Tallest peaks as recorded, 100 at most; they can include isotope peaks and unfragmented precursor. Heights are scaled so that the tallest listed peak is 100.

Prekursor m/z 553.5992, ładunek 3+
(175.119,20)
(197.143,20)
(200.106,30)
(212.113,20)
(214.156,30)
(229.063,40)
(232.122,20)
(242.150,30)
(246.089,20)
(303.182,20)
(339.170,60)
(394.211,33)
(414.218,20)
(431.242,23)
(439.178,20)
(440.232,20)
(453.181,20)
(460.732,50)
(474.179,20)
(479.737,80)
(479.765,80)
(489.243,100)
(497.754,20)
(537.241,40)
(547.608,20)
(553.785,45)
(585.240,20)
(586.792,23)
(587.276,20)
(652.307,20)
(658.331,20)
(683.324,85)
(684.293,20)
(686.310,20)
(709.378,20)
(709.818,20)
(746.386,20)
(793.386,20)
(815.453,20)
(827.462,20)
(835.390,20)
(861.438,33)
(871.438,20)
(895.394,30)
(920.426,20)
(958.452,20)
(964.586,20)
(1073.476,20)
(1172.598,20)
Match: QLNMVDPDEKDAAGR
Match confidence: confident
Modified residues: none
Mass error: +1.7 ppm
Matched intensity: 51%
Backbone bonds with an ion: 10 of 14
Stretches of unproven order: Q1-L2, E9-K10, D11-A12, A13-G14
What each peak is:
489.243  y5+
683.324  b6-H2O+
479.737  y9++
339.170  b3-NH3+
537.241  y10++
861.438  y8+
895.394  b8-H2O+
200.106  int(AAG)
214.156  a2+
242.150  b2+
586.792  y11++
303.182  y3+
684.293  b6-NH3+
746.386  y7+
547.608  precursor-H2O+++
175.119  y1+
246.089  int(NM)
652.307  y12++
958.452  y9+
1073.476  y10+
1172.598  y11+

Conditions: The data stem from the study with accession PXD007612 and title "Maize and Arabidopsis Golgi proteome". Species in the dataset: Arabidopsis thaliana and Zea mays. The study compares the proteomes of ER and Golgi membranes isolated by flotation centrifugation from etiolated maize coleoptiles and young Arabidopsis leaves, focusing on cell wall synthesis enzymes. Maize Golgi membranes were further separated by free-flow electrophoresis into fractions to examine how the proteins are distributed across them. The sample was digested using trypsin. The spectra were recorded on TripleTOF 5600.